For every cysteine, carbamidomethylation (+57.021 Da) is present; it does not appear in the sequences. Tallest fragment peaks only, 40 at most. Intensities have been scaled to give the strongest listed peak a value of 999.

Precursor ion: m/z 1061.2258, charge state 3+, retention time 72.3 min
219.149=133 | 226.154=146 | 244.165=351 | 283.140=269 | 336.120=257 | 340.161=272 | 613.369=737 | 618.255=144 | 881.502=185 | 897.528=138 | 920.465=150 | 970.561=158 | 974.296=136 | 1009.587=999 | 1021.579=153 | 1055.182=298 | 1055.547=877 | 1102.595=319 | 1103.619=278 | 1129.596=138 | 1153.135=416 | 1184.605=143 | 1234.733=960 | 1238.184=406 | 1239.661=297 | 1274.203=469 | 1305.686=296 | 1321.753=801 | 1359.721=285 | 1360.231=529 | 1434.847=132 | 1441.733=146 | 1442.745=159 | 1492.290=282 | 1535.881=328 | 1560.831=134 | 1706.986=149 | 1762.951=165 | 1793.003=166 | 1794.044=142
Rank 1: QATYGDAGLTYTFSGLTLSPKPWIPVLER
Match confidence: 90%
Formula: C148H225N35O43; Matched intensity: 63%; Source protein: DNA oxidative demethylase ALKBH2 (ALKBH2, Q6NS38); Location: 112-140; Organism: Homo sapiens; Precursor neutral mass: 3180.656 Da
Marked peaks:
219.149=133 unknown | 226.154=146 int(PK) | 244.165=351 unknown | 283.140=269 b_3-H2O | 336.120=257 int(YGD) | 340.161=272 unknown | 613.369=737 y_5 | 618.255=144 b_6-H2O | 881.502=185 unknown | 897.528=138 unknown | 920.465=150 unknown | 970.561=158 y_17++ | 974.296=136 unknown | 1009.587=999 y_8 | 1021.579=153 unknown | 1055.182=298 unknown | 1055.547=877 precursor-NH3+++ | 1102.595=319 y_19++ | 1103.619=278 unknown | 1129.596=138 unknown | 1153.135=416 y_20++ | 1184.605=143 unknown | 1234.733=960 y_10 | 1238.184=406 y_22++ | 1239.661=297 unknown | 1274.203=469 unknown | 1305.686=296 unknown | 1321.753=801 y_11 | 1359.721=285 y_25++ | 1360.231=529 y_25++ iso1 | 1434.847=132 y_12 | 1441.733=146 unknown | 1442.745=159 unknown | 1492.290=282 unknown | 1535.881=328 y_13 | 1560.831=134 unknown | 1706.986=149 unknown | 1762.951=165 unknown | 1793.003=166 y_16 | 1794.044=142 unknown

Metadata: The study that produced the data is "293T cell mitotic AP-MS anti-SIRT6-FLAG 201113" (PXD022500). Derived from Homo sapiens. Sample details: strain: HEK293T; material: cells; treatment: paclitaxel (mitotic arrest); time: mitosis; medium: DMEM with 10% fetal bovine serum; extract: anti-FLAG immunoprecipitation, in-gel digest. Proteins were cut into peptides with trypsin. Acquired on Q Exactive HF with HCD.